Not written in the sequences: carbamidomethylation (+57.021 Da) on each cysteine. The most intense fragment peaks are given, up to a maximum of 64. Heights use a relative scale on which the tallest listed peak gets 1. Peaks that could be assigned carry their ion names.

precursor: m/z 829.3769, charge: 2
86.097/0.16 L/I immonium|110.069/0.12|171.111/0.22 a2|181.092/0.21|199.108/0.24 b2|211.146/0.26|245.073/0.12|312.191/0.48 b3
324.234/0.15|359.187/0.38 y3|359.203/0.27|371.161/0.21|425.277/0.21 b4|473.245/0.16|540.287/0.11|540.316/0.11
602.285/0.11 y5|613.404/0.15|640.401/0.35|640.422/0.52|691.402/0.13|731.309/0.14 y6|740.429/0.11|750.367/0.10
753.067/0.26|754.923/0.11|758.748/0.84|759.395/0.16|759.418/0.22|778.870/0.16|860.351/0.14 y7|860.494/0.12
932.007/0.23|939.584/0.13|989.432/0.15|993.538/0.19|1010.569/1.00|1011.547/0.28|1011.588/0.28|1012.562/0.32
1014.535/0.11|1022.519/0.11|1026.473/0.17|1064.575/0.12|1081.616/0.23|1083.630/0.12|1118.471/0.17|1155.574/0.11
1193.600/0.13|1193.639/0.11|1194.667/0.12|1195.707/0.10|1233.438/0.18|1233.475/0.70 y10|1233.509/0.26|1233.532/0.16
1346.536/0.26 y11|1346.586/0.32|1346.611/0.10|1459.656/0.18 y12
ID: TPLLDEEEEENPDK (prob. 99%)
Elemental formula: C69H108N16O31
Calculated monoisotopic mass: 1656.7366 Da
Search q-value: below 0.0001
Species: Homo sapiens
Precursor neutral mass: 1656.739 Da
Order taken from the database: T1-P2, D5-E7, E10-N11, P12-K14

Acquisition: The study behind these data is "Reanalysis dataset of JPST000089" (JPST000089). The sample is from Homo sapiens. Peptides were identified with three search engines combined by a search-engine-independent score at 1% false discovery rate. Runs appear to be repeated analyses of one cell line without experimental groups. Sample conditions: strain: TIG-120; material: dermal fibroblast cells. Digestion was done with trypsin. Data were collected on TripleTOF 5600.